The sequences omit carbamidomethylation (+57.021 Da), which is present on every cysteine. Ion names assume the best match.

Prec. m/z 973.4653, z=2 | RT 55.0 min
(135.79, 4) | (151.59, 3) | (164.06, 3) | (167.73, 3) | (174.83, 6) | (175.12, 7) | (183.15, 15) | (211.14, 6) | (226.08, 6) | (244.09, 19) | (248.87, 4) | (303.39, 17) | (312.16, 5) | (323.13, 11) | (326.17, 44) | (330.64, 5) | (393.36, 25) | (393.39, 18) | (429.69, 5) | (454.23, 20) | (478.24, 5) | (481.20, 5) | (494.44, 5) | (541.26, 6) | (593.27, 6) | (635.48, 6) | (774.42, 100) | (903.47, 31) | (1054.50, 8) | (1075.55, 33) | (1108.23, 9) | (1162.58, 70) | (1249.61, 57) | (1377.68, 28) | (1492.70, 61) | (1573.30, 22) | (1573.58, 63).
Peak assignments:
175.12,y1+
774.42,y6+
903.47,y7+
1075.55,y9+
1162.58,y10+
1249.61,y11+
1377.68,y12+
1492.70,y13+
244.09,b2+
454.23,b4+
226.08,b2-H2O+
323.13,b3-H2O+
183.15,int. PL-CO
211.14,int. PL
326.17,int. PLD
541.26,int. PLDQS
Candidates, best first:
* ENPLDQSSTAEPNFQLR: 0.99
Modifications: none | Theoretical neutral mass: 1944.9177 Da | Precursor mass error: -0.9 ppm | Matched intensity: 69% | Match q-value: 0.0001 | Observed mass: 1944.916 Da | Order taken from the database: E1-N2, P3-L4, T9-A10, P12-L16

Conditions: The material is from Schistosoma mansoni. Reanalysis of shotgun proteomics data from dissected esophageal fragments of adult Schistosoma mansoni worms, aimed at characterising esophageal gland proteins (such as MEG proteins) as potential vaccine antigens. The original design compared esophageal fragments with the posterior male body as a reference proteome. Sample details: material: esophageal fragment of adult worm; time: adult, 45 days after mouse infection. Enzyme used for proteolysis: trypsin. MS/MS acquired on Q Exactive HF.